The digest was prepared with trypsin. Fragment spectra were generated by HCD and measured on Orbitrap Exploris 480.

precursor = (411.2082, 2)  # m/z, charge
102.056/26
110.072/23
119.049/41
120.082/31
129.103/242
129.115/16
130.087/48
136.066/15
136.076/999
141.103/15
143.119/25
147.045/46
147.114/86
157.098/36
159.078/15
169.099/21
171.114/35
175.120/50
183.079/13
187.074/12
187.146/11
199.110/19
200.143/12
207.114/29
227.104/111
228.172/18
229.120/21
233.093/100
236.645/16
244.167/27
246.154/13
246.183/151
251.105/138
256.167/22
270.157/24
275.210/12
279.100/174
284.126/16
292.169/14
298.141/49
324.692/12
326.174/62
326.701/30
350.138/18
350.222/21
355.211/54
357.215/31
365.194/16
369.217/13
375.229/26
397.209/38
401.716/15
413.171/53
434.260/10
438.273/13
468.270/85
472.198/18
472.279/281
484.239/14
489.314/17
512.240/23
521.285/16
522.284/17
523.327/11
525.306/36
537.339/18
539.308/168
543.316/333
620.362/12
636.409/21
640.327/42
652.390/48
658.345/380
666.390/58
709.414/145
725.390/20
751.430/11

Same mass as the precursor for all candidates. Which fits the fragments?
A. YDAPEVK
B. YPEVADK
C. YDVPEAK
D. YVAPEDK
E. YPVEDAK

Answer: A, YDAPEVK.

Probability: 99%
Ion assignments:
  102.056 imm. E
  129.103 y1-H2O
  130.087 y1-NH3
  136.076 imm. Y
  141.103 AP-CO internal
  147.114 y1
  159.078 DA-CO internal
  169.099 AP internal
  187.074 DA internal
  199.110 PE-CO internal
  227.104 PE internal
  228.172 y2-H2O
  229.120 EV internal
  236.645 y4^2+
  246.183 y2
  251.105 a2
  279.100 b2
  284.126 DAP internal
  298.141 APE internal
  326.174 PEV internal
  350.138 b3
  357.215 y3-H2O
  375.229 y3
  397.209 APEV internal
  413.171 DAPE internal
  472.279 y4
  525.306 y5-H2O
  543.316 y5
  640.327 y6-H2O
  658.345 y6